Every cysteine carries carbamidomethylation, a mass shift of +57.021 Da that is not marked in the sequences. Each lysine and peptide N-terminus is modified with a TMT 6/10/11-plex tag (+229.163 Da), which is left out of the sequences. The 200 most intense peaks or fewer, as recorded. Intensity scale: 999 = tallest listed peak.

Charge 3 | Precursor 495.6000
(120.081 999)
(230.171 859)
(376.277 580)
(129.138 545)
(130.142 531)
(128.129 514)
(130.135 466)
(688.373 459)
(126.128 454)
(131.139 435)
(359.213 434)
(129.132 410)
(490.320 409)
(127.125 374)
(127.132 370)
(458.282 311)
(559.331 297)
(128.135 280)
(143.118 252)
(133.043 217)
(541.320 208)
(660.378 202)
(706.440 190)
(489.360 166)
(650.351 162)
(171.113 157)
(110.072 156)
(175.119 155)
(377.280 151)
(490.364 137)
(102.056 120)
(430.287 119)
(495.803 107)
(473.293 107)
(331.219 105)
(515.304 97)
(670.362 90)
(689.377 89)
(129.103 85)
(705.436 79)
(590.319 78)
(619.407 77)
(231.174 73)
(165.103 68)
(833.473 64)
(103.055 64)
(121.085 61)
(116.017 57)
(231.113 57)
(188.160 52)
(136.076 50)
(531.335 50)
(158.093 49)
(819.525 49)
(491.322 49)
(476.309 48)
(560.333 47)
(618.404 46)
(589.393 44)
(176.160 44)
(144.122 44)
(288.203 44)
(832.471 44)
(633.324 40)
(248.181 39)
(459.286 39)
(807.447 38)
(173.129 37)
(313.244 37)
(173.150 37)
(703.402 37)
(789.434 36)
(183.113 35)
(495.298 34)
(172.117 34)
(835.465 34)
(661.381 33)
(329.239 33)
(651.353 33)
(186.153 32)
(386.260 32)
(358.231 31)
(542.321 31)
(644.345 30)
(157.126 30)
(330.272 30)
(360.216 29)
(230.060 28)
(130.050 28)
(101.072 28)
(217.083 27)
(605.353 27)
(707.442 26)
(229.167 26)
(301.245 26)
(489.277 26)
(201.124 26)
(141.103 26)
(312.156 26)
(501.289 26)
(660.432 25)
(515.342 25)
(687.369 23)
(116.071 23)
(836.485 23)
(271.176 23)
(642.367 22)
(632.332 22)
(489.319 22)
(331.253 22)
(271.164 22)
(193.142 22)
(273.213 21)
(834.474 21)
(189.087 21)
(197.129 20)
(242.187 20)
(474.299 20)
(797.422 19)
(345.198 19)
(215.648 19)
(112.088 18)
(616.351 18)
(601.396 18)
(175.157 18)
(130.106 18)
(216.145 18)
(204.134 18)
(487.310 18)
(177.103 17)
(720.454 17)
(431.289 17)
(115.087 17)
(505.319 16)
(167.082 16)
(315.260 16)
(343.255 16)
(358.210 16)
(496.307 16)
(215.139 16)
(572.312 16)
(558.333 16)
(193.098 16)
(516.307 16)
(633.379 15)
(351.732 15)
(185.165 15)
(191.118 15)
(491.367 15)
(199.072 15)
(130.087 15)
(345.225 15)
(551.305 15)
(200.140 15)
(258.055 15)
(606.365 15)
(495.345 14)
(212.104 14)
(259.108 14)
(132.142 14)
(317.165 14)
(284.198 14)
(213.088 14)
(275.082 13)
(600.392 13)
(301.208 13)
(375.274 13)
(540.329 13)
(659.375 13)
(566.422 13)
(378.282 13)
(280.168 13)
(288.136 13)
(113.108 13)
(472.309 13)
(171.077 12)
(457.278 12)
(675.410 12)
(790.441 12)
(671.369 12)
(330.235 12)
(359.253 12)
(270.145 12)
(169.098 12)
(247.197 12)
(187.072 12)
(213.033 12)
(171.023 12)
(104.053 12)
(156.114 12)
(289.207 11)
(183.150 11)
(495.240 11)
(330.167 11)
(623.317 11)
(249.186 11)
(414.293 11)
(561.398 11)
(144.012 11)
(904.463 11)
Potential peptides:
1) EVTEFCNK - 0.99
Calculated mass: 1483.7747 Da
Precursor mass error: +2.4 ppm
Bonds covered: 7 of 7
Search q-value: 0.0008
Source protein: Prostaglandin E synthase 2 (Ptges2, Q8BWM0)
Protein positions: 200-207
Protein's organism: Mus musculus
Stretches of unproven order: none
Marked peaks: 102.056 is imm. E, 120.081 is imm. F, 121.085 is imm. F iso1, 126.128 is tag reporter, 127.125 is tag reporter, 127.132 is tag reporter, 128.129 is tag reporter, 128.135 is tag reporter, 129.132 is tag reporter, 129.138 is tag reporter, 130.135 is tag reporter, 130.142 is tag reporter, 131.139 is tag reporter, 132.142 is tag reporter iso1, 133.043 is imm. C(cam), 173.129 is internal-VT-CO, 183.113 is internal-VT-H2O, 201.124 is internal-VT, 230.171 is cleaved tag, 231.174 is cleaved tag iso1, 275.082 is internal-CN, 312.156 is internal-VTE-H2O, 317.165 is y3-NH3^2, 330.167 is internal-VTE, 331.219 is a1, 359.213 is b1, 359.253 is y1-NH3, 360.216 is b1 iso1, 376.277 is y1, 377.280 is y1 iso1, 378.282 is y1 iso2, 430.287 is a2, 431.289 is a2 iso1, 458.282 is b2, 459.286 is b2 iso1, 472.309 is y2-H2O, 473.293 is y2-NH3, 474.299 is y2-NH3 iso1, 490.320 is y2, 491.322 is y2 iso1, 531.335 is a3, 541.320 is b3-H2O, 542.321 is b3-H2O iso1, 559.331 is b3, 560.333 is b3 iso1, 633.324 is y3-NH3, 650.351 is y3, 651.353 is y3 iso1, 660.378 is a4, 661.381 is a4 iso1, 670.362 is b4-H2O, 671.369 is b4-H2O iso1, 688.373 is b4, 689.377 is b4 iso1, 797.422 is y4

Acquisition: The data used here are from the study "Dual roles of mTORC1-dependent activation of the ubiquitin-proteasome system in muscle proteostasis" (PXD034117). Species: Mus musculus. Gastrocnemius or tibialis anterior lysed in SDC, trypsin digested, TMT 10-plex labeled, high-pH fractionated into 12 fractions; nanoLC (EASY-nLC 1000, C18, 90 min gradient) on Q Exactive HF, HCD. Sample details: material: skeletal muscle. The sample was digested using trypsin. Instrument = Q Exactive HF.